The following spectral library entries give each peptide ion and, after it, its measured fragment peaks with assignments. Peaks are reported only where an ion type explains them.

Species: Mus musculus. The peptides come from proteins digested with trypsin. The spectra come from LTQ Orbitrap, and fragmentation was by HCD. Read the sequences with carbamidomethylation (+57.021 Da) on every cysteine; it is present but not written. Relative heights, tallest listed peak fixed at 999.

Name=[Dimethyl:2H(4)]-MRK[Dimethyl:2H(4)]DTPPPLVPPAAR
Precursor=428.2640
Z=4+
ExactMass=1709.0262
Peak,mz,Height,assignment
1,136.109,81,a1
2,141.102,27,int. PA-CO
3,158.093,34,y1-NH3
4,167.117,21,int. PP-CO
5,169.097,51,int. PA
6,175.119,160,y1
7,195.113,28,int. PP
8,207.627,112,y4^2
9,229.130,34,y2-NH3
10,240.134,50,int. PAA
11,246.156,28,y2
12,256.153,253,y5^2
13,266.151,24,int. PPA
14,298.196,47,b4^2
15,300.167,28,y3-NH3
16,308.195,19,int. PPL
17,317.194,100,y3
18,337.187,30,int. PPAA
19,339.714,29,b5-H2O^2
20,348.719,48,b5^2
21,388.241,113,b6-H2O^2
22,396.234,13,y4-H2O
23,405.247,18,int. PPPL
24,414.246,709,y4
25,423.759,224,precursor-H2O^4
26,436.767,122,b7-H2O^2
27,445.772,999,b7^2
28,485.294,29,b8-H2O^2
29,494.299,374,b8^2
30,511.299,660,y5
31,550.841,198,b9^2
32,595.384,50,b4
33,610.365,27,y6
34,678.424,42,b5-H2O
35,696.431,36,b5
36,1072.681,86,a9
37,1100.672,60,b9
Conf.: 0.90

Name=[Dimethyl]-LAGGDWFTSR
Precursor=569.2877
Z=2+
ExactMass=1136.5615
Peak,mz,Height,assignment
1,112.087,11,Imm-R-NH3
2,114.128,999,a1
3,120.080,16,Imm-F
4,158.092,17,y1-NH3
5,159.091,21,Imm-W
6,175.119,110,y1
7,245.125,11,y2-NH3
8,262.148,10,y2
9,301.114,11,int. AGGD
10,346.172,18,y3-NH3
11,363.200,11,y3
12,435.202,10,int. WFT
13,493.241,16,y4-NH3
14,510.271,13,y4
15,678.340,13,y5-H2O
16,679.328,18,y5-NH3
17,696.347,300,y5
18,925.412,68,y8
19,978.447,36,y9-H2O
20,979.434,21,y9-NH3
21,996.454,972,y9
Conf.: 0.90

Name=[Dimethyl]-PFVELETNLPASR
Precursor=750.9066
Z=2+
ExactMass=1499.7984
Peak,mz,Height,assignment
1,120.080,43,Imm-F
2,158.092,30,y1-NH3
3,175.119,200,y1
4,215.139,31,int. EL-CO
5,216.097,22,int. TN
6,229.117,33,int. VE
7,243.133,46,int. EL
8,245.123,28,y2-NH3
9,245.165,391,a2
10,273.159,284,b2
11,344.234,36,a3
12,372.227,133,b3
13,376.186,25,int. FVE
14,413.214,136,y4-NH3
15,430.242,152,y4
16,458.224,42,int. LETN
17,501.271,272,b4
18,543.324,71,y5
19,614.355,78,b5
20,657.365,50,y6
21,743.400,74,b6
22,758.417,245,y7
23,844.437,28,b7
24,869.444,26,y8-H2O
25,887.463,194,y8
26,1000.541,247,y9
27,1111.574,80,y10-H2O
28,1129.585,284,y10
29,1228.654,450,y11
30,1357.724,47,y12-H2O
31,1358.701,41,y12-NH3
32,1375.723,999,y12
Conf.: 0.90

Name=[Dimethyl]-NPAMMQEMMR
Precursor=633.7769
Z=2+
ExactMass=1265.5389
Peak,mz,Height,assignment
1,112.087,16,Imm-R-NH3
2,115.087,583,a1
3,141.102,37,int. PA-CO
4,158.092,49,y1-NH3
5,169.097,58,int. PA
6,175.119,260,y1
7,240.134,49,b2
8,258.108,47,int. QE
9,289.132,38,y2-NH3
10,300.137,46,int. PAM
11,306.159,69,y2
12,311.172,39,b3
13,338.649,21,y5-H2O^2
14,389.150,29,int. MQE
15,420.174,26,y3-NH3
16,431.181,21,int. PAMM
17,437.200,149,y3
18,548.231,26,y4-H2O
19,549.215,28,y4-NH3
20,566.244,229,y4
21,676.290,52,y5-H2O
22,677.275,124,y5-NH3
23,688.284,32,int. PAMMQE
24,694.301,512,y5
25,808.321,35,y6-NH3
26,825.340,364,y6
27,956.382,195,y7
28,1027.424,108,y8
29,1124.472,999,y9
Conf.: 0.90